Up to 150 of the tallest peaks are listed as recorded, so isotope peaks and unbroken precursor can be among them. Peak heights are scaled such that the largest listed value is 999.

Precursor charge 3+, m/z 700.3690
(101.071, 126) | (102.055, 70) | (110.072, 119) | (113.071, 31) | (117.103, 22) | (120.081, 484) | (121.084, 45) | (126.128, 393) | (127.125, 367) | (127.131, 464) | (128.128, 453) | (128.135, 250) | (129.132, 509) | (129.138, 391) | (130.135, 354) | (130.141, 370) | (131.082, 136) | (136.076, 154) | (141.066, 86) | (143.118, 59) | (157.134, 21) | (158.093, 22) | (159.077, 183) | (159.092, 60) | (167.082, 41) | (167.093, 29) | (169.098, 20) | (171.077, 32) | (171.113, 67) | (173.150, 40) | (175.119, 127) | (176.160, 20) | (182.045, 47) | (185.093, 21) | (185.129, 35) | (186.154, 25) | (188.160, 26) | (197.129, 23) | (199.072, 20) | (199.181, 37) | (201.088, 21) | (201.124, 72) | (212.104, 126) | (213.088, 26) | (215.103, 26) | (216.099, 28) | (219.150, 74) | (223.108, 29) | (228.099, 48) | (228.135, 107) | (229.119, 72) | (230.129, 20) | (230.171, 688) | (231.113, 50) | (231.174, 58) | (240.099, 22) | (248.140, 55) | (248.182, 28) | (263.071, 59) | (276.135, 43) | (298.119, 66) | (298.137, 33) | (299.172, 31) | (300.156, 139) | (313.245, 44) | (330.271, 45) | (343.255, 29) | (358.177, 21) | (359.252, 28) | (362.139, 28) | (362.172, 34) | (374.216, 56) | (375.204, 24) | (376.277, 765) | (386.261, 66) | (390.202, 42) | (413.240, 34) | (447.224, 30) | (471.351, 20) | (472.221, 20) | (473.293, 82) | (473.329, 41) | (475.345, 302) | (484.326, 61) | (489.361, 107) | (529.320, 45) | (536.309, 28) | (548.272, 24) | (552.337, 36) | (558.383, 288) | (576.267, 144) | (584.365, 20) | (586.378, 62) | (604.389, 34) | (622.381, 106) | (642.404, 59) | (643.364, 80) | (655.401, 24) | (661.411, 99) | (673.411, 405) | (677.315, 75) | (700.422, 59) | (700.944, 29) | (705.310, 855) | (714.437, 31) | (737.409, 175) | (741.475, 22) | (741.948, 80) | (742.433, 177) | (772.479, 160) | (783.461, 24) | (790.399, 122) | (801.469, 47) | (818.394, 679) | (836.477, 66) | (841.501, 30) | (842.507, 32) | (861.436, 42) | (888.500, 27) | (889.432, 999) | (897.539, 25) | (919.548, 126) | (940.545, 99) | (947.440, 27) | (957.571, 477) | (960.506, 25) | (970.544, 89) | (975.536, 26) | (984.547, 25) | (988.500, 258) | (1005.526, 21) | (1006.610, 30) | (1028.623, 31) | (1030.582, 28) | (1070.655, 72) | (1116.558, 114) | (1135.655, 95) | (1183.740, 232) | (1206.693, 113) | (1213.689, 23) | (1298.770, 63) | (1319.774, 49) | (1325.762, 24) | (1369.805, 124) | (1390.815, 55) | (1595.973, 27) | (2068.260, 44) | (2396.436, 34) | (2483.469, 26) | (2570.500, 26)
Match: (+229.16)-C(+57.02)GEEIAVQFVDM(+15.99)VK(+229.16)
Estimated confidence: near certain
PTMs: a TMT 6/10/11-plex tag on the N-terminus, carbamidomethylation on C1, oxidation on M12 and a TMT 6/10/11-plex tag on K14
Calculated mass: 2098.0844 Da
Error: +0.3 ppm
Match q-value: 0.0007
Protein match: D-3-phosphoglycerate dehydrogenase (PHGDH, O43175)
Location: 295-308
Precursor neutral mass: 2098.085 Da
Marked peaks:
376.277  y1
475.345  y2
622.381  y3
737.409  y4
836.477  y5
390.202  b1
447.224  b2
576.267  b3
705.310  b4
818.394  b5
889.432  b6
988.500  b7
1116.558  b8
359.252  y1-NH3
558.383  y3-CH4SO
673.411  y4-CH4SO
772.479  y5-CH4SO
919.548  y6-CH4SO
548.272  a3
677.315  a4
790.399  a5
861.436  a6
960.506  a7
143.118  AV-CO internal
157.134  IA-CO internal
171.113  AV internal
185.129  IA internal
215.103  VD internal
228.135  VQ internal
248.140  QF-CO internal
263.071  DM(+15.99) internal
276.135  QF internal
299.172  AVQ internal
362.139  VDM(+15.99) internal
362.172  FVD internal
375.204  VQF internal
413.240  EIAV internal
101.071  imm Q
102.055  imm E
120.081  imm F
230.171  tag ion
126.128  reporter ion
127.125  reporter ion
127.131  reporter ion
128.128  reporter ion
128.135  reporter ion
129.132  reporter ion
129.138  reporter ion
130.135  reporter ion
130.141  reporter ion
121.084  imm F isotope
231.174  tag ion isotope

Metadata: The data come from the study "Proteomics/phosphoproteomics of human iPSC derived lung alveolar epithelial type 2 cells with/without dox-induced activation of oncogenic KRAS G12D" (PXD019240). Sample origin: Homo sapiens. Sample conditions: strain: iPSC line with NKX2-1 GFP and SFTPC tdTomato reporters; material: iPSC-derived alveolar epithelial type 2 cells; genotype: doxycycline-inducible KRAS G12D in AAVS1; extract: whole proteome; tmt mix: doxycycline vs vehicle. The sample was digested using trypsin. Instrument = Q Exactive HF-X. Fragments with a clear isotope pattern were recalculated as singly charged ions.